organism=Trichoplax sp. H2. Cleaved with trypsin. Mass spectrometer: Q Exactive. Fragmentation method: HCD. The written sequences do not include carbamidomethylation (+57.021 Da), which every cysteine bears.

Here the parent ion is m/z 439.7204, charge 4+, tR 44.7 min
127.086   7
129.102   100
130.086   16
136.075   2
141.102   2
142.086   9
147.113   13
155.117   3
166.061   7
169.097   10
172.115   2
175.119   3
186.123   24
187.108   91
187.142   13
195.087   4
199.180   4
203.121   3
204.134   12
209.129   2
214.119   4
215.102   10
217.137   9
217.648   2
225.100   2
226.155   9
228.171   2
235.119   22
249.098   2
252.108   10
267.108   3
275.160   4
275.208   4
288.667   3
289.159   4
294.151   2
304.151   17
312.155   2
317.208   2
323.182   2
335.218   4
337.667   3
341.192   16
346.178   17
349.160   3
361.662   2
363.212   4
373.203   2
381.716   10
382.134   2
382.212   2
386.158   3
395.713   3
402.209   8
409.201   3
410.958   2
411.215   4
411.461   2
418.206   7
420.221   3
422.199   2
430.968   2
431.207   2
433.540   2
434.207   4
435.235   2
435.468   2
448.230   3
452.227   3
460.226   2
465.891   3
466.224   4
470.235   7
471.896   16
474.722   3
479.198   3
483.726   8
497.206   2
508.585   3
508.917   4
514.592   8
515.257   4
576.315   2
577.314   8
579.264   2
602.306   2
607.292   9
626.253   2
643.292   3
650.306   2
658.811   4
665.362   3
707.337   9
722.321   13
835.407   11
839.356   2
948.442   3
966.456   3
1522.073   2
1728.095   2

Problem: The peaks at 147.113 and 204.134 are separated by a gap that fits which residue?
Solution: Observed difference: 57.021. Matching residue: glycine (G). Residue mass: 57.021.

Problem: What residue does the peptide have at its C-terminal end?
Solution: Lysine, written K.

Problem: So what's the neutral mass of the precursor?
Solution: The neutral mass is 1754.852 Da, from (m/z − 1.00728) × 4.

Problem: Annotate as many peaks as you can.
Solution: 147.113 -> y1 +K, 204.134 -> y2 +G, 341.192 -> y3 +H, 470.235 -> y4 +E, 607.292 -> y5 +H, 304.151 -> y5 2+, 722.321 -> y6 +D, 361.662 -> y6 2+, 835.407 -> y7 +I, 418.206 -> y7 2+, 483.726 -> y8 2+ +M, 658.811 -> y11 2+ +HNV, 707.337 -> y12 2+ +P, 471.896 -> y12 3+, 514.592 -> y13 3+ +K, 215.102 -> b2 +DV, 577.314 -> b5 +KPH, 289.159 -> b5 2+, 346.178 -> b6 2+ +N, 395.713 -> b7 2+ +V, 129.102 -> y1-H2O, 130.086 -> y1-NH3, 186.123 -> y2-H2O, 323.182 -> y3-H2O, 452.227 -> y4-H2O, 409.201 -> y7-H2O 2+, 948.442 -> y8-H2O, 474.722 -> y8-H2O 2+, 337.667 -> b6-NH3 2+, 187.108 -> a2, 195.087 -> int. HG, 214.119 -> int. NV, 226.155 -> int. KP, 228.171 -> int. VK, 235.119 -> int. PH, 249.098 -> int. HE-H2O, 252.108 -> int. HN, 267.108 -> int. HE, 349.160 -> int. PHN, 363.212 -> int. KPH, 382.134 -> int. DHE, 448.230 -> int. PHNV

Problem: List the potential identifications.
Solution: DVKPHNVMIDHEHGK 99%

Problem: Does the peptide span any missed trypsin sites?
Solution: None were missed.

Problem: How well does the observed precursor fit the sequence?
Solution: That is an error of +0.1 ppm, since the calculated m/z is 439.7203.